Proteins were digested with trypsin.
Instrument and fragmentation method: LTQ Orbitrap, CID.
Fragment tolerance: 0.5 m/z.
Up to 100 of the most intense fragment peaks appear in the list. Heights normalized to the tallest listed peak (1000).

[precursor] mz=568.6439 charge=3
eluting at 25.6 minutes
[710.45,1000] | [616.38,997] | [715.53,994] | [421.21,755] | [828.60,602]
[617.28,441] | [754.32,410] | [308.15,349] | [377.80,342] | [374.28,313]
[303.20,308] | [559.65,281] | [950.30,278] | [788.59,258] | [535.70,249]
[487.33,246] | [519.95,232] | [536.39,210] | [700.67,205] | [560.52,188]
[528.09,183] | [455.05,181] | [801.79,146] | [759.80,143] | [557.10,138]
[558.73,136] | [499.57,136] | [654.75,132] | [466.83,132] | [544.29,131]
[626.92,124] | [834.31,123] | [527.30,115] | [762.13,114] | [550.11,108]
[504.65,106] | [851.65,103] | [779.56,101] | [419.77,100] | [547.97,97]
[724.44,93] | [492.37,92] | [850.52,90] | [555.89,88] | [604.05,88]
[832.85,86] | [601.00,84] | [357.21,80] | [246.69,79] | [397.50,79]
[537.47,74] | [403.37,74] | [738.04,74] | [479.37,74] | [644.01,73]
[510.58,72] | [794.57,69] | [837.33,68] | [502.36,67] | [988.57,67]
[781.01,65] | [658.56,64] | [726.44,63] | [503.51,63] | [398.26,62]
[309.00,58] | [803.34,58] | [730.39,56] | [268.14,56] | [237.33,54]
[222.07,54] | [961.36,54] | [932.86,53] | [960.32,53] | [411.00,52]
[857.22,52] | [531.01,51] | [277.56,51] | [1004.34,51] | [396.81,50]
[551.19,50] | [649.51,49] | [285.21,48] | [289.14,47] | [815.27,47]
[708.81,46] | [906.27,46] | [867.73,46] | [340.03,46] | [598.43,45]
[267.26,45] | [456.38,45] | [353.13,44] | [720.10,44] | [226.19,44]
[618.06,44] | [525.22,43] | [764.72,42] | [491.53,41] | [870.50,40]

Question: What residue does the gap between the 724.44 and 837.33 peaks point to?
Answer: The gap is 112.89, which matches leucine or isoleucine (L/I), residue mass 113.08.

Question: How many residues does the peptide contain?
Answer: 16 residues long.

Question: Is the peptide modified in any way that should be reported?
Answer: No, nothing to report.

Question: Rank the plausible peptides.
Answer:
#1 KGVPIDNLIHGGAQER, probability 0.99

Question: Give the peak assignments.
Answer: 710.45 = y13++ | 754.32 = y7 | 377.80 = y7++ | 788.59 = y15++ | 759.80 = y14++ | 466.83 = b9-H2O++ | 544.29 = b10++ | 547.97 = y10++ | 724.44 = b7 | 837.33 = b8 | 285.21 = b3

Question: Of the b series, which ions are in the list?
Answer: b3, b7, b8 and b10.

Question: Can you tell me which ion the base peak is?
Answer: Assignment for m/z 710.45: y13++, i.e. the last 13 residues (PIDNLIHGGAQER), charge 2+.

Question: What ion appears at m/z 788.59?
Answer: mz=788.59; ion=y15++; description=the last 15 residues (GVPIDNLIHGGAQER), charge 2+